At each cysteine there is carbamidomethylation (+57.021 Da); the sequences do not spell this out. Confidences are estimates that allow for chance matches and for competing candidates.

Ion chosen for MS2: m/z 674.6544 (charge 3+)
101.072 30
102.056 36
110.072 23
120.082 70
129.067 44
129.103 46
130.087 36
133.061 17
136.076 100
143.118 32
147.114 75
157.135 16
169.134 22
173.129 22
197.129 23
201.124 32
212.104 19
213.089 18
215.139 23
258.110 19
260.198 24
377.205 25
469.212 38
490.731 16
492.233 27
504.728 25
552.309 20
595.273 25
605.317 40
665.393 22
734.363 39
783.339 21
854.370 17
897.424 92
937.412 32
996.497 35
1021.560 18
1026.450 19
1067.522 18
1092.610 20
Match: PVGPEDMGATAVYELDTEK
Confidence in the match: 0.99
Runners-up: none found
Molecular formula: C87H136N20O33S
Precursor error: +5.6 ppm
Cleavages seen: 12 of 18
Source protein: E3 ubiquitin-protein ligase RNF113A (RNF113A, O15541)
Species: Homo sapiens
Measured neutral mass: 2020.941 Da
Stretches of unproven order: P1-V2, G3-D6, M7-G8, T17-E18
Marked peaks: 101.072 [internal GA-CO]; 102.056 [Imm-E]; 129.067 [internal GA]; 129.103 [y1-H2O]; 130.087 [y1-NH3]; 136.076 [Imm-Y]; 147.114 [y1]; 169.134 [a2]; 197.129 [b2]; 377.205 [y3]; 492.233 [y4]; 595.273 [b6]; 605.317 [y5]; 734.363 [y6]; 783.339 [b8]; 854.370 [b9]; 897.424 [y7]; 937.412 [b10-H2O]; 996.497 [y8]; 1067.522 [y9]

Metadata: The material is from Homo sapiens. Conditions of this sample: material: colorectal tissue, microdissected cells (FFPE); clinical group: adenoma. Enzymatic digestion was performed using trypsin. Fragmentation by HCD.